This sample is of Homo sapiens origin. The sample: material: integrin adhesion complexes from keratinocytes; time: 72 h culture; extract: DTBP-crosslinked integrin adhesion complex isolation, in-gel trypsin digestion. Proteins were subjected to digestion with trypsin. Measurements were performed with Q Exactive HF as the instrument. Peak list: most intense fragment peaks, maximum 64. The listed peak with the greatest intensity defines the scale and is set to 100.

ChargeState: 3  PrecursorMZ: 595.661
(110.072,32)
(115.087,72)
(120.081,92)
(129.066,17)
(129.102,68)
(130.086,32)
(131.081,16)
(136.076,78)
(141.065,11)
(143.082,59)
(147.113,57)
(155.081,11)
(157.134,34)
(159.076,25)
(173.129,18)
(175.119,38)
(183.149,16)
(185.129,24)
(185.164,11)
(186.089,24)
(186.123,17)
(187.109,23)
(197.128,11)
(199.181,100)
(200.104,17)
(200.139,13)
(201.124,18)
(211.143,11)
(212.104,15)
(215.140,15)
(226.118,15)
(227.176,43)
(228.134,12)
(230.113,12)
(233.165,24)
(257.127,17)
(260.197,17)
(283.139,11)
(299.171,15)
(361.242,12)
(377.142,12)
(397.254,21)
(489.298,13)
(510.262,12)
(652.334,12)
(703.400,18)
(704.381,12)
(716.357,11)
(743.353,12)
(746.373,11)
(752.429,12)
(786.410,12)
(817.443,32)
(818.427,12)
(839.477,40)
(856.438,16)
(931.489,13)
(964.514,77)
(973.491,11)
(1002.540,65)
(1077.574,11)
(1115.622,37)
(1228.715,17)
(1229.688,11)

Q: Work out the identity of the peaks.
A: 136.08 imm. Y, 115.09 a_2, 129.10 y_1-18, 1002.54 y_8, 143.08 b_2, 147.11 y_1, 839.48 y_7, 1115.62 y_9, 130.09 y_1-17, 110.07 imm. H, 397.25 y_3, 200.10 b_3, 260.20 y_2, 257.13 int(AGQ), 1228.72 y_10, 299.17 int(GQL), 212.10 int(AGT-18), 230.11 int(AGT), 283.14 b_4-18

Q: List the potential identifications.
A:
1) AAGTAGQLLYSNLQHLK 0.99

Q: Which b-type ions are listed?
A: b2 and b3.

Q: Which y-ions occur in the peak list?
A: y1, y2, y3, y7, y8, y9 and y10.

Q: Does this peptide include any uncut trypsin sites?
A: None.